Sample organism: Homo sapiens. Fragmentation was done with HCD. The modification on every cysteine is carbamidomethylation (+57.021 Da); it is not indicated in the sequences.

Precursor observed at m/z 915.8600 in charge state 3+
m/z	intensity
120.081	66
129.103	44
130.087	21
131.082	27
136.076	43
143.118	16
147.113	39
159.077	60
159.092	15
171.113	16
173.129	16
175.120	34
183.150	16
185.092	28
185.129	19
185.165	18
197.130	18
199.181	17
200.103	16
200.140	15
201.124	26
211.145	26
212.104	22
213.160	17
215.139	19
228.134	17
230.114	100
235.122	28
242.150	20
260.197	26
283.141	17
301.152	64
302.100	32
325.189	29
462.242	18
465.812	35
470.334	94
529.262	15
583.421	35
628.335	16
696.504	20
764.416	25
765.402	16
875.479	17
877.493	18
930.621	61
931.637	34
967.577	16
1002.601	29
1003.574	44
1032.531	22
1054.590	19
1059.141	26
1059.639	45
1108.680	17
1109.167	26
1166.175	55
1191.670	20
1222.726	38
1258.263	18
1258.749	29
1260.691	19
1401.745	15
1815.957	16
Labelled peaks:
- b3, 230.114
- y4, 470.334
- b4, 301.152
- y8, 930.621
- b2, 159.077
- y20++, 1166.175
- y18++ 13C, 1059.639
- y1-H2O, 129.103
- imm(Y), 136.076
- y1, 147.113
- y21++, 1222.726
- y5, 583.421
- y8++, 465.812
- y17++, 1002.601
- int(PH), 235.122
- a2, 131.082
- y2, 260.197
- int(LP), 211.145
- y18++, 1059.141
- b3-H2O, 212.104
- y1-NH3, 130.087
- y6, 696.504
- int(AL), 185.129
- int(VL-CO), 185.165
- int(VL), 213.160
- b4-H2O, 283.141
- int(LP-CO), 183.150
- b7, 628.335
- b6, 529.262
Candidate sequences:
  SAAALDVLANVYRDELLPHILPLLK via the M+1 peak	strong
Modified residues: none
Molecular formula: C127H210N32O35
Calculated mass: 2743.5636 Da
Share of listed intensity explained: 57%
Taxon: Homo sapiens
Precursor neutral mass: 2744.558 Da (M+1 peak)